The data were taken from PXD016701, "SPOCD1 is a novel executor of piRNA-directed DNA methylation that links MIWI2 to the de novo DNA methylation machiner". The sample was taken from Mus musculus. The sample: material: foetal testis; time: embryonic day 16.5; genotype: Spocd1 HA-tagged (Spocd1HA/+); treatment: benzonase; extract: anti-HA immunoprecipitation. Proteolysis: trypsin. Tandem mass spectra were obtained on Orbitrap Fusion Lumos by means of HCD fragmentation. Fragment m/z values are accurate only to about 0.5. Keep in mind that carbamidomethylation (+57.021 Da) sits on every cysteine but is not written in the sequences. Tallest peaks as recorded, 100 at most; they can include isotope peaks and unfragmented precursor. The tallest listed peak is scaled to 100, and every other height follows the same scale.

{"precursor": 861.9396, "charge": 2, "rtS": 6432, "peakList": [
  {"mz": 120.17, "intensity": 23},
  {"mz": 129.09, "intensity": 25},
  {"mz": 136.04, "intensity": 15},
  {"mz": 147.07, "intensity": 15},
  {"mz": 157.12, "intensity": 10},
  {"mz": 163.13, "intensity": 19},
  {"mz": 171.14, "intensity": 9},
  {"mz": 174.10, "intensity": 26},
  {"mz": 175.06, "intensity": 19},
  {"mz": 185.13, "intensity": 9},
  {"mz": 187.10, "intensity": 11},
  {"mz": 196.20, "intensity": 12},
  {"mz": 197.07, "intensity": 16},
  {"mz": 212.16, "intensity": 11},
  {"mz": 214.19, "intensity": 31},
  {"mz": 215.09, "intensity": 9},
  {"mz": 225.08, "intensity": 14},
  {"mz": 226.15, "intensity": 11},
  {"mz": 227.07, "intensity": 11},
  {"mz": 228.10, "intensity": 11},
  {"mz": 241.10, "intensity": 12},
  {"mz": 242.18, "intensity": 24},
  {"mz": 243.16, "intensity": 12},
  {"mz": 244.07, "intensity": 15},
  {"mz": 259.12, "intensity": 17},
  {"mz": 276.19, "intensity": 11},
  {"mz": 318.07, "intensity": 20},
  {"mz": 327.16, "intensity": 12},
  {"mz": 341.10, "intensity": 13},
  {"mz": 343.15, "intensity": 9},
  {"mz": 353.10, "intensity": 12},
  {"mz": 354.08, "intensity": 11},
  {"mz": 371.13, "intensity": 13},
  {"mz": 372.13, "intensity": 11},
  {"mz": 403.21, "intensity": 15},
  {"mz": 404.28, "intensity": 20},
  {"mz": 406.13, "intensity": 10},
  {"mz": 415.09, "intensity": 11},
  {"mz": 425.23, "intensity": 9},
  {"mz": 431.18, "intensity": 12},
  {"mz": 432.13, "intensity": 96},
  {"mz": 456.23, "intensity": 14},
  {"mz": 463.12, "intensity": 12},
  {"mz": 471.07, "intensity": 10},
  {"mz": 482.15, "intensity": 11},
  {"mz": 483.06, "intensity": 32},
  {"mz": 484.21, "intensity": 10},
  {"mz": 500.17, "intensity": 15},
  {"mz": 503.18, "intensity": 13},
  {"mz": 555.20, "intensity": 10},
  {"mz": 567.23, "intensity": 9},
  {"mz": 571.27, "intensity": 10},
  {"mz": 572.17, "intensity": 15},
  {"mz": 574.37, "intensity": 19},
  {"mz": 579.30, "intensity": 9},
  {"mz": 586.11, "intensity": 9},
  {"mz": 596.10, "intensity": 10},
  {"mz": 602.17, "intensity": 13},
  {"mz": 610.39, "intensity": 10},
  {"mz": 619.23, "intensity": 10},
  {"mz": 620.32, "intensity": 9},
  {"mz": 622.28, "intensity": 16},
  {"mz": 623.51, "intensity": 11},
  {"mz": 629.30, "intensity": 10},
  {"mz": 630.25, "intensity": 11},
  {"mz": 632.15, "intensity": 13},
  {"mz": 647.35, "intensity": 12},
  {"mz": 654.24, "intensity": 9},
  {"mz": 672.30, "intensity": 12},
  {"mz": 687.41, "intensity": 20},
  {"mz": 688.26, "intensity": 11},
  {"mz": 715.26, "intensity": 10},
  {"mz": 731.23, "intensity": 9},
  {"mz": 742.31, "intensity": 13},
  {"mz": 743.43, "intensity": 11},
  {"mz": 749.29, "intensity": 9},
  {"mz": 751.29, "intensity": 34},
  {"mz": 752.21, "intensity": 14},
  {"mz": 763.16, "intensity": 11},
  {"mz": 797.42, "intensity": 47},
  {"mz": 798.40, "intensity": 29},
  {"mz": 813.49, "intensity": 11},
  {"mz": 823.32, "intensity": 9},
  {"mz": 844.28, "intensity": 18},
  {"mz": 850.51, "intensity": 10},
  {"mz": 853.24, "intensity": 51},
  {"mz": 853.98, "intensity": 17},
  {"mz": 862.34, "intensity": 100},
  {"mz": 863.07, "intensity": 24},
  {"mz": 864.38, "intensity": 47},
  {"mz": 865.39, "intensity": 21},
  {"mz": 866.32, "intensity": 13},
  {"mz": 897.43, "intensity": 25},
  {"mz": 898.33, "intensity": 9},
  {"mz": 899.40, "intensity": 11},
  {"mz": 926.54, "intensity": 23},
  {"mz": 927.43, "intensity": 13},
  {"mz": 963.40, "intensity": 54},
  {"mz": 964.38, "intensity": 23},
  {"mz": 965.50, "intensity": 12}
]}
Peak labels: 963.40 y8; 853.24 p-18(2+); 864.38 y7; 751.29 y6; 214.19 a2; 242.18 b2; 964.38 y8+i; 865.39 y7+i; 175.06 y1; 622.28 y5; 500.17 b4; 752.21 y6+i; 225.08 b2-17; 742.31 b6-18; 371.13 b3; 353.10 b3-18; 647.35 b5; 630.25 b5-17; 482.15 b4-18; 629.30 b5-18; 157.12 y1-18; 619.23 a5; 343.15 a3
Candidate peptides:
  QLEEFIVIECSTVR 0.98
PTMs: only the fixed ones; Molecular formula: C75H123N19O25S; Theoretical neutral mass: 1721.8658 Da; Precursor mass error: -0.7 ppm; Matched intensity: 27%; Bond coverage: 9 of 13; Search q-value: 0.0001; From protein: 60S ribosomal export protein NMD3 (Nmd3, Q99L48); Residues: 312-325; Neutral mass: 1721.865 Da